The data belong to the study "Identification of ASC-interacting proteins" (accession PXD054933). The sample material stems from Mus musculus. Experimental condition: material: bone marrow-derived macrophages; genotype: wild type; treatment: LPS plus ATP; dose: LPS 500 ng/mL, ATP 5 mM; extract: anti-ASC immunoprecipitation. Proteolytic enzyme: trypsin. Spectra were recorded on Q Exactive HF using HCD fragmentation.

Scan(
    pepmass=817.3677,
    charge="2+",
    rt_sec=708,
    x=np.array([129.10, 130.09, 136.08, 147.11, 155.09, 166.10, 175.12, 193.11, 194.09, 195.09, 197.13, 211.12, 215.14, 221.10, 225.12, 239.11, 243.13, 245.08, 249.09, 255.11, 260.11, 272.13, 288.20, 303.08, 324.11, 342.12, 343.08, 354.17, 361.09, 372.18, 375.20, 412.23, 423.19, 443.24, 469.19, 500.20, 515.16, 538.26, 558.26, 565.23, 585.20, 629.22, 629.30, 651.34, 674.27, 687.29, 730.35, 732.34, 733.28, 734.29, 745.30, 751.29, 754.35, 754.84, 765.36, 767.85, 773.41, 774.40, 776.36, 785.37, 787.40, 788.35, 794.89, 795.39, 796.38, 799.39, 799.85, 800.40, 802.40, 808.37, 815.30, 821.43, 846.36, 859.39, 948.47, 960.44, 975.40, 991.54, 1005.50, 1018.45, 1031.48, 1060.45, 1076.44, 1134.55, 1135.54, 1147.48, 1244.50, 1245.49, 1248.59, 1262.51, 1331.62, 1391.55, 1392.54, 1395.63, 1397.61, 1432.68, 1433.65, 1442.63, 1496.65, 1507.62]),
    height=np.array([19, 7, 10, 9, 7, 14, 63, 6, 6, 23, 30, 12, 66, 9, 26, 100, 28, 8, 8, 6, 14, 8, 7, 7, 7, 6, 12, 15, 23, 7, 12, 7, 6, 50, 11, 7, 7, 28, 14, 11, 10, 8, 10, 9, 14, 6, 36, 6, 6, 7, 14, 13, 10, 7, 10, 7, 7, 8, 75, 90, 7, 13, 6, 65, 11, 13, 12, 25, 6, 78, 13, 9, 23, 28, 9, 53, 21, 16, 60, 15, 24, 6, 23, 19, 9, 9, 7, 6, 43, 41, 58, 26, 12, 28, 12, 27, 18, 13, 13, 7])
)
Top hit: HTM(ox)NEGEPAIYAER (99%)
Chemical formula: C68H104N20O25S
Calculated monoisotopic mass: 1632.7202 Da
Error: +0.4 ppm
Cleavages seen: 11 of 13
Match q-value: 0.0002
Source protein: Testin (Tes, Q921W7)
Location: 239-252
Organism: Mus musculus
Neutral mass: 1632.721 Da
Peak labels:
  136.08 immonium Y
  175.12 y_1
  211.12 a_2
  221.10 b_2-H2O
  239.11 b_2
  375.20 y_3
  500.20 b_4
  538.26 y_4
  565.23 b_5-CH4SO
  651.34 y_5
  751.29 b_7-CH4SO
  785.37 precursor-CH4SO 2+
  802.40 y_7-NH3
  808.37 precursor-H2O 2+
  815.30 b_7
  948.47 y_8
  1005.50 y_9
  1134.55 y_10
  1248.59 y_11
  1331.62 y_12-CH4SO
  1395.63 y_12
  1432.68 y_13-CH4SO
  1496.65 y_13